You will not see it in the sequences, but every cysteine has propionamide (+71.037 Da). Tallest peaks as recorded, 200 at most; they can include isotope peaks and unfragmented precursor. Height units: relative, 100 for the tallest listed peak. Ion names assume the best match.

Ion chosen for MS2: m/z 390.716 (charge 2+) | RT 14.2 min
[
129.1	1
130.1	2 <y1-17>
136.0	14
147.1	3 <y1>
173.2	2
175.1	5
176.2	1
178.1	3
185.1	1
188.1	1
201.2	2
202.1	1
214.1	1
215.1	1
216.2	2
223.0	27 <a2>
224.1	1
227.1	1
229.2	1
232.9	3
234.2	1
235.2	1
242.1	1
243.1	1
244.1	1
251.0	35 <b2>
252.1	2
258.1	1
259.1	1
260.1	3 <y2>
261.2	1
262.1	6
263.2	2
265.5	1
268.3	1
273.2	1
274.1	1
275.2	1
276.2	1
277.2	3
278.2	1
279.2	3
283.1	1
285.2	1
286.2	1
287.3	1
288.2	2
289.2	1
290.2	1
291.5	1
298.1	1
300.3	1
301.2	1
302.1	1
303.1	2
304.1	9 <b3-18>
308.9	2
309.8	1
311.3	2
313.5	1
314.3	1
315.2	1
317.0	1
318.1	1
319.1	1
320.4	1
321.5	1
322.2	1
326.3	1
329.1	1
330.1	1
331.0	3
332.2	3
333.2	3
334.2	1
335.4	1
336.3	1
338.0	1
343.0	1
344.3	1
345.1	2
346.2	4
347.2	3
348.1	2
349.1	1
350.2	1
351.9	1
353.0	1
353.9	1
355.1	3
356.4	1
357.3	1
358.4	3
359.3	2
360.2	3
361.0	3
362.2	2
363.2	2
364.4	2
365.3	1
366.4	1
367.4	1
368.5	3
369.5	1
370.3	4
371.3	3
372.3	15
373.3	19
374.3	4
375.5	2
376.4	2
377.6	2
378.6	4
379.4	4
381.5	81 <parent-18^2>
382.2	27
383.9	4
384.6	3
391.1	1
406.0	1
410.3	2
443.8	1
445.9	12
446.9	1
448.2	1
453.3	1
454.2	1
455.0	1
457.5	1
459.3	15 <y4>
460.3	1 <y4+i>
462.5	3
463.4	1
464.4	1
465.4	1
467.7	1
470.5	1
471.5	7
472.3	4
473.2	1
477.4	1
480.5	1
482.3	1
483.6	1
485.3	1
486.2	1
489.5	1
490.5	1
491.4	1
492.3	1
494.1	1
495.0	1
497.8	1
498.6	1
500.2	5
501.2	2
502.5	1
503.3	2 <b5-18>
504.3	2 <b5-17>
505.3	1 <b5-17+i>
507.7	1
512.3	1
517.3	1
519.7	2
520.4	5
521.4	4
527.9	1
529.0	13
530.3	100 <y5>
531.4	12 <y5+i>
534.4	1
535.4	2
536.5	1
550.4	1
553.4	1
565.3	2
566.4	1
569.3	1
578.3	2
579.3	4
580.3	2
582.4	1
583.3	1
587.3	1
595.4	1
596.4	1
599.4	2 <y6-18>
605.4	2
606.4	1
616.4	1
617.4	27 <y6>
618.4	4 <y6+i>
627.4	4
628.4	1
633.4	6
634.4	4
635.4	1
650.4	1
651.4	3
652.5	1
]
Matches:
1. YSAAQIK 95%
Modified residues: none
Elemental formula: C35H57N9O11
Monoisotopic mass: 779.4178 Da
Precursor neutral mass: 779.417 Da

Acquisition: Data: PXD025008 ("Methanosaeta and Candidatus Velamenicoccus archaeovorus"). Sample details: run type: fraction series; organism: Methanosaeta and Candidatus Velamenicoccus archaeovorus (enrichment culture); material: cells; medium: methanogenic medium with limonene as carbon source; extract: 10 000 S pellet (10kS cells); fraction: gel slice 02. Proteins were cut into peptides with trypsin. Recorded with CID fragmentation (instrument: LTQ Orbitrap Velos). Fragment tolerance: 0.5 m/z.